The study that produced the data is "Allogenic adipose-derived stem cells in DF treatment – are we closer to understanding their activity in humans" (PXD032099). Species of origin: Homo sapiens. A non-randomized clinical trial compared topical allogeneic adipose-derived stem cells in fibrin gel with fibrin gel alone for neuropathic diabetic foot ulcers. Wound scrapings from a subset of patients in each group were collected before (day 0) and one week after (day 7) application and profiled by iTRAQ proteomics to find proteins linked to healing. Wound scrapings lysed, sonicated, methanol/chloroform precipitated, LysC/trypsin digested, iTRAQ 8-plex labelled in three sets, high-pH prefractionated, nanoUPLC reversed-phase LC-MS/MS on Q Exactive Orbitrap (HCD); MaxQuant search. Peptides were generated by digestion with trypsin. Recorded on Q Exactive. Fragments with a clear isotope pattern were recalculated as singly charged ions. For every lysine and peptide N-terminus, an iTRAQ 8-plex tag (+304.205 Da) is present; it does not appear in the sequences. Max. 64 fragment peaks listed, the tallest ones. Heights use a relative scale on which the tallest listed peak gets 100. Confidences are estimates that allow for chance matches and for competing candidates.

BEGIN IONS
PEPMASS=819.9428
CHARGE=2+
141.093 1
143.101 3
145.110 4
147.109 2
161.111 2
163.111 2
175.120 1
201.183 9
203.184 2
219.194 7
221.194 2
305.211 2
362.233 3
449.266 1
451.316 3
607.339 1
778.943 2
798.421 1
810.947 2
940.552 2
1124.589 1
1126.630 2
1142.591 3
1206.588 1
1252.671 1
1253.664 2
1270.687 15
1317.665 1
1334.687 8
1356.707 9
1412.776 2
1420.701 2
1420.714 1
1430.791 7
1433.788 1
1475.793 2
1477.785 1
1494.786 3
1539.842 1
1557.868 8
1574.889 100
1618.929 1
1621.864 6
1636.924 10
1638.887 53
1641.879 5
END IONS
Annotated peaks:
m/z 451.316: y1
m/z 362.233: b1
m/z 449.266: b2
m/z 798.421: b4
m/z 940.552: y5-CH4SO
m/z 1126.630: y6-CH4SO
m/z 607.339: a3
m/z 810.947: prec-H2O(2+)
m/z 1638.887: prec
m/z 305.211: cleaved tag
Top hit: GSWYSM(ox)RK
Confidence in the match: 0.90
Mods: oxidation on M6 | Molecular formula: C59[13C]14H115N19[15N]2O19S | Calculated monoisotopic mass: 1637.8809 Da | Precursor error: -6.0 ppm | Share of listed intensity explained: 24% | Backbone bonds with an ion: 4 of 7 | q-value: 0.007 | Taxon: Homo sapiens